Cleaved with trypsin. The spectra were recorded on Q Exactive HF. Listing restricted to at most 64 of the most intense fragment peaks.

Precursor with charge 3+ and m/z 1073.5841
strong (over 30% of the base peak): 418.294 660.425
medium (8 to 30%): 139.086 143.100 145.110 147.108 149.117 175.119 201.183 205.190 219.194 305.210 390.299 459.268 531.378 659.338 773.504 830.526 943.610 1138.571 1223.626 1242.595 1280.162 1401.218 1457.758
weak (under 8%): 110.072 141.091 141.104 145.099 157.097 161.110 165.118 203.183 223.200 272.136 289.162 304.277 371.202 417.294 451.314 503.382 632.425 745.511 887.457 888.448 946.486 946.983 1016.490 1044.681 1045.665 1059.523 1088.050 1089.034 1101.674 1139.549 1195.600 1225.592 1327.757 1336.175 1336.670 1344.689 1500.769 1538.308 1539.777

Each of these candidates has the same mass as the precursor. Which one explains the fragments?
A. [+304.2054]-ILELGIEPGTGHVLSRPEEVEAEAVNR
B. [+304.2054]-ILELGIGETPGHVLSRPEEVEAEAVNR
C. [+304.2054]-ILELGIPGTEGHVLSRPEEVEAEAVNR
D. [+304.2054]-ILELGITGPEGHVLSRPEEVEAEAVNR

Candidate D. How many b and y ions does each candidate match? 20 for A, 20 for B, 20 for C and 24 for D.

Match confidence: 99%
Peak assignments:
| m/z | ion |
|---|---|
| 175.119 | y1 |
| 289.162 | y2 |
| 459.268 | y4 |
| 659.338 | y6 |
| 887.457 | y8 |
| 1016.490 | y9 |
| 1242.595 | y11 |
| 946.486 | y17(2+) |
| 1059.523 | y19(2+) |
| 1088.050 | y20(2+) |
| 1138.571 | y21(2+) |
| 1223.626 | y23(2+) |
| 1280.162 | y24(2+) |
| 1344.689 | y25(2+) |
| 1401.218 | y26(2+) |
| 418.294 | b1 |
| 531.378 | b2 |
| 660.425 | b3 |
| 773.504 | b4 |
| 830.526 | b5 |
| 943.610 | b6 |
| 1044.681 | b7 |
| 1101.674 | b8 |
| 1327.757 | b10 |
| 272.136 | y2-NH3 |
| 371.202 | y3-NH3 |
| 1225.592 | y11-NH3 |
| 1336.175 | y25-NH3(2+) |
| 390.299 | a1 |
| 503.382 | a2 |
| 632.425 | a3 |
| 745.511 | a4 |
| 110.072 | imm. H |
| 305.210 | tag ion |
| 946.983 | y17(2+) isotope |
| 1336.670 | y25-NH3(2+) isotope |